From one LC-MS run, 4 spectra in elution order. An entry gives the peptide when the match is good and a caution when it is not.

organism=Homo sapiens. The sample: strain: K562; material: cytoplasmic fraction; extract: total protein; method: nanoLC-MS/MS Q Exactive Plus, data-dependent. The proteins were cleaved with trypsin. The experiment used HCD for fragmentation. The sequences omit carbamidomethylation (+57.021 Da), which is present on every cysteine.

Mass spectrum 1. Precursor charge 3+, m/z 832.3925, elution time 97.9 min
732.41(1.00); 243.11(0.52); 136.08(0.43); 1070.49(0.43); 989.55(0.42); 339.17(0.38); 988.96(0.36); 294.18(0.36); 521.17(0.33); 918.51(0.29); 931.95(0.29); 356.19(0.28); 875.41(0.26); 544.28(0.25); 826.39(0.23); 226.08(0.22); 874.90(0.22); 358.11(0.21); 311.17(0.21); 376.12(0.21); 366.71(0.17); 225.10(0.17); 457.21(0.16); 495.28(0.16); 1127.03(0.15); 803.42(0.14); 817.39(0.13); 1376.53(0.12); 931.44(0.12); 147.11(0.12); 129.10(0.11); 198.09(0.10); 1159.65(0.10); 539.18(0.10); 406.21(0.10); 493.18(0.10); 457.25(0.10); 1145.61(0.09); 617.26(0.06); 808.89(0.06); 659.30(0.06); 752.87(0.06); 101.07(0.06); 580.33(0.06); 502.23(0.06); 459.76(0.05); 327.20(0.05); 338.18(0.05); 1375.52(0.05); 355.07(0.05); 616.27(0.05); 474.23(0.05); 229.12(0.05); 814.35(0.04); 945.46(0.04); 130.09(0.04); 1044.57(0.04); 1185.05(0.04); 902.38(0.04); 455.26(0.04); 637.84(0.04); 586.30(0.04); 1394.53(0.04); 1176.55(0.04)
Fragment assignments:
y1 +K: 147.11
y3 +QM: 406.21
y6 +PTK: 732.41
y6²⁺: 366.71
y8 +SV: 918.51
y8²⁺: 459.76
y9 +A: 989.55
y9²⁺: 495.28
y11 +GI: 1159.65
y11²⁺: 580.33
y12²⁺ +D: 637.84
y14²⁺ +DD: 752.87
y15²⁺ +E: 817.39
y16²⁺ +D: 874.90
y17²⁺ +L: 931.44
y18²⁺ +D: 988.96
y19²⁺ +Y: 1070.49
y20²⁺ +L: 1127.03
b2 +QN: 243.11
b3 +L: 356.19
y1-H2O: 129.10
y1-NH3: 130.09
b2-H2O: 225.10
b2-NH3: 226.08
b3-H2O: 338.18
b3-NH3: 339.17
b4-NH3: 502.23
b5-H2O: 616.27
b5-NH3: 617.26
b12-H2O: 1375.52
b12-NH3: 1376.53
a1: 101.07
precursor-H2O³⁺: 826.39
DL internal: 229.12
PTK internal: 327.20
PTKQ internal: 455.26
PTKQM internal: 586.30
Imm-Y: 136.08
y16²⁺+i: 875.41
Top candidate: QNLYDLDEDDDGIASVPTKQMK
Probability correct: 99%

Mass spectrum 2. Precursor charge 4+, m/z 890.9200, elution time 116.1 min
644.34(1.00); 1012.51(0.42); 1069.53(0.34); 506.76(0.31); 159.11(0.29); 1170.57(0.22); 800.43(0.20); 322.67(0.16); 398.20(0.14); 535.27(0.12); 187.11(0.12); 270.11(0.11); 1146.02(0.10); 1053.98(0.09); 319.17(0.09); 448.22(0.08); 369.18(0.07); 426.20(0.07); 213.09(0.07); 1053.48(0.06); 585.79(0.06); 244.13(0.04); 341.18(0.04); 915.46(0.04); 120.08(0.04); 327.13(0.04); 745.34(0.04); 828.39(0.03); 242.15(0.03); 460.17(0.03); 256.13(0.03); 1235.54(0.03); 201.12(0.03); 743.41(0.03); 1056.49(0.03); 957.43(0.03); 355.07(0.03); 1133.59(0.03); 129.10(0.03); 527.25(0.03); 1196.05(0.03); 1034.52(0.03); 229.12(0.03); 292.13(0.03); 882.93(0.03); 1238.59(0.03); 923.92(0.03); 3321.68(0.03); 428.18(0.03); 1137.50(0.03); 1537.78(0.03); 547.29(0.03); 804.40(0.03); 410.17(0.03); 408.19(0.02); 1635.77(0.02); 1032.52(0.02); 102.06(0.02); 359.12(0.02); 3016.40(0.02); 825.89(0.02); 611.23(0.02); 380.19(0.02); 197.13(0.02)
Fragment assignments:
y3 +GSR: 319.17
y4 +E: 448.22
y5 +V: 547.29
y6 +P: 644.34
y6²⁺: 322.67
y7 +V: 743.41
y8 +G: 800.43
y9 +D: 915.46
y10 +P: 1012.51
y10²⁺: 506.76
y11 +G: 1069.53
y11²⁺: 535.27
y12 +T: 1170.57
y12²⁺: 585.79
b2 +SV: 187.11
b3 +G: 244.13
b8: 745.34
b12: 1235.54
b21²⁺: 1053.48
b24²⁺ +AN(+0.98)V: 1196.05
b23-H2O²⁺: 1137.50
a2: 159.11
VP internal: 197.13
TV internal: 201.12
PD internal: 213.09
VE internal: 229.12
TGP internal: 256.13
GPD internal: 270.11
GPDG internal: 327.13
GDGE internal: 359.12
PDGV internal: 369.18
Imm-E: 102.06
Imm-F: 120.08
b21²⁺+i: 1053.98
Top candidate: SVGDGETVEFDVVEGEKGAEAAN(+0.98)VTGPDGVPVEGSR
Probability correct: 45%
Next best: SVGDGETVEFDVVEGEKGAEAANVTGPDGVPVEGSR via the M+1 peak, 45%
The 1 Da shift has two readings: isotope or deamidation.

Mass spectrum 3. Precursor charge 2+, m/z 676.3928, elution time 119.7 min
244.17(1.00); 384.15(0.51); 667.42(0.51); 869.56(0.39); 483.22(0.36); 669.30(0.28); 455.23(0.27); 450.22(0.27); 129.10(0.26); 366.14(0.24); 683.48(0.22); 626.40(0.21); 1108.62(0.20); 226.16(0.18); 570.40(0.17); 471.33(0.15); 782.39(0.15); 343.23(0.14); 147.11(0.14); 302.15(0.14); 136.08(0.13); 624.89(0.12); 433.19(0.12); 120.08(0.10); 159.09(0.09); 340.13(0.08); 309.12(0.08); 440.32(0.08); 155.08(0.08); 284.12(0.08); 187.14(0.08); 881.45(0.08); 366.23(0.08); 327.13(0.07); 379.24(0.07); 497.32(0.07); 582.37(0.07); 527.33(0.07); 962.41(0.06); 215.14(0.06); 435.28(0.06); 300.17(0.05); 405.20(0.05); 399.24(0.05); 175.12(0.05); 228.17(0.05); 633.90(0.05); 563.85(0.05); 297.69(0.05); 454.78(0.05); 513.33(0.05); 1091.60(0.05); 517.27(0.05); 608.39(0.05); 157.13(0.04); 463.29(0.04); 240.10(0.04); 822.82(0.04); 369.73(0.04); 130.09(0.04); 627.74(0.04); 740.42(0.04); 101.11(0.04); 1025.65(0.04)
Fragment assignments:
y1 +K: 147.11
y2 +P: 244.17
y3 +V: 343.23
y4 +K: 471.33
y5 +V: 570.40
y6 +L: 683.48
y7 +W: 869.56
y7²⁺: 435.28
y9 +GV: 1025.65
y9²⁺: 513.33
y10²⁺ +T: 563.85
b3 +(-17.03)-QNT: 327.13
b4 +G: 384.15
b5 +V: 483.22
b6 +W: 669.30
b7 +L: 782.39
b8 +V: 881.45
b10 +KV: 1108.62
y1-H2O: 129.10
y1-NH3: 130.09
y2-H2O: 226.16
b3-H2O: 309.12
b4-H2O: 366.14
a5: 455.23
VK internal: 228.17
WL internal: 300.17
VWL internal: 399.24
LVKV internal: 440.32
WLVK internal: 527.33
Imm-K: 101.11
Imm-W: 159.09
Top candidate: (-17.03)-QNTGVWLVKVPK
Probability correct: 99%

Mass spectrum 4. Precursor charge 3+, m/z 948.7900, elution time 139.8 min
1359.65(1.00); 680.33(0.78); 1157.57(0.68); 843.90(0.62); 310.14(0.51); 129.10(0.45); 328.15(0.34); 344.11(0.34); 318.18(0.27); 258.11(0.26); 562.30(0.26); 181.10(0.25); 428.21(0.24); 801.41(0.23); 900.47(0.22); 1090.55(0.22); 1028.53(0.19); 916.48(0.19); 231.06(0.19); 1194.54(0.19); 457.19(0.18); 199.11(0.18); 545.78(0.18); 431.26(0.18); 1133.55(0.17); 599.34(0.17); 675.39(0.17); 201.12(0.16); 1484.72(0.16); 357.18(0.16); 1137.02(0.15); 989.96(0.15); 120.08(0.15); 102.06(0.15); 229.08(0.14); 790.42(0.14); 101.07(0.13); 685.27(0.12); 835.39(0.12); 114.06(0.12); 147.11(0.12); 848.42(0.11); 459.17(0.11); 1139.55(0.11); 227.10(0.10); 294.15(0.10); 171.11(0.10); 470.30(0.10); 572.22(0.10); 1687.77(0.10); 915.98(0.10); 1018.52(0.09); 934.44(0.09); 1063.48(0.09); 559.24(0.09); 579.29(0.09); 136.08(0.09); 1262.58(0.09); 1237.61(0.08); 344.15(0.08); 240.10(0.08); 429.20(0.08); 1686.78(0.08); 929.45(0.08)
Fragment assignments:
y1 +K: 147.11
y3 +GN: 318.18
y4 +L: 431.26
y5 +M: 562.30
y6 +I: 675.39
y7 +D: 790.42
y9 +DL: 1018.52
y10 +D: 1133.55
y12 +PE: 1359.65
y12²⁺: 680.33
y15 +PTE: 1686.78
y15²⁺: 843.90
b4: 470.30
b5 +E: 599.34
b7 +SD: 801.41
b8 +V: 900.47
b9 +Q: 1028.53
b10 +E: 1157.57
b10²⁺: 579.29
b13 +PTE: 1484.72
y1-H2O: 129.10
y15-NH3²⁺: 835.39
b10-H2O: 1139.55
a2: 201.12
LG internal: 171.11
PT-H2O internal: 181.10
PT internal: 199.11
EP internal: 227.10
DD internal: 231.06
QE-H2O internal: 240.10
QE internal: 258.11
EPT-H2O internal: 310.14
EPT internal: 328.15
DDL internal: 344.15
VQE internal: 357.18
EPTE internal: 457.19
DDLD internal: 459.17
PEDDLD internal: 685.27
Imm-Q: 101.07
Imm-E: 102.06
Top candidate: DLKIESDVQEPTEPEDDLDIMLGNK via the M+1 peak
Probability correct: 90%